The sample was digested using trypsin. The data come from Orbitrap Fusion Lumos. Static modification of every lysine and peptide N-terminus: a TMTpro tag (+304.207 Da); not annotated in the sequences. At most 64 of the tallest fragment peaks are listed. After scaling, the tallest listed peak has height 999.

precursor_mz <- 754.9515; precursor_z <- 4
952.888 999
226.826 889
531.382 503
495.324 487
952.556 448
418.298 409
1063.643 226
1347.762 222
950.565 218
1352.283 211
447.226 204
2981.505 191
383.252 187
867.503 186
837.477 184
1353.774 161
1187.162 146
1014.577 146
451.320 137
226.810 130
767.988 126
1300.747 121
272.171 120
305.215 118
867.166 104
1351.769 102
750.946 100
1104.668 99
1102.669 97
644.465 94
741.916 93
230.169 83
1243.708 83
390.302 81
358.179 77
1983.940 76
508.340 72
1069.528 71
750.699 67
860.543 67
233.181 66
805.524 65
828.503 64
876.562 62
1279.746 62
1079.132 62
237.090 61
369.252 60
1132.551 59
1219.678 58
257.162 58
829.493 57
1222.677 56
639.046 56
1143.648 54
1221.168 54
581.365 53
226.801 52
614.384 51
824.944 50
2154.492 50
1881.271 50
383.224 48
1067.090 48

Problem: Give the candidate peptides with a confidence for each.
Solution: IIISELEKYSQDLATKPR
Confidence: firm
Alternative assignments: none found

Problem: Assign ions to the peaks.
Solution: {"y2": 272.171, "tag ion": 305.215, "a1": 390.302, "b1": 418.298, "y6++": 495.324, "b2": 531.382, "y11+++": 639.046, "b3": 644.465, "y10++": 741.916, "p-NH3++++": 750.699, "p-NH3++++ isotope": 750.946, "b8++": 767.988, "y4": 805.524, "b5": 860.543, "y17+++": 867.166, "y17+++ isotope": 867.503, "y5": 876.562, "b12++": 1014.577, "y13++": 1079.132, "b7": 1102.669, "y7": 1104.668, "y14++": 1143.648, "y15++": 1187.162, "y16++": 1243.708}

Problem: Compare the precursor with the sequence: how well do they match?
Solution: Theoretical m/z 754.9520; mass error -0.7 ppm.

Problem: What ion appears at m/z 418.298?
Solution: At m/z 418.298 the ion is b1, which denotes the first residue (I), charge 1+.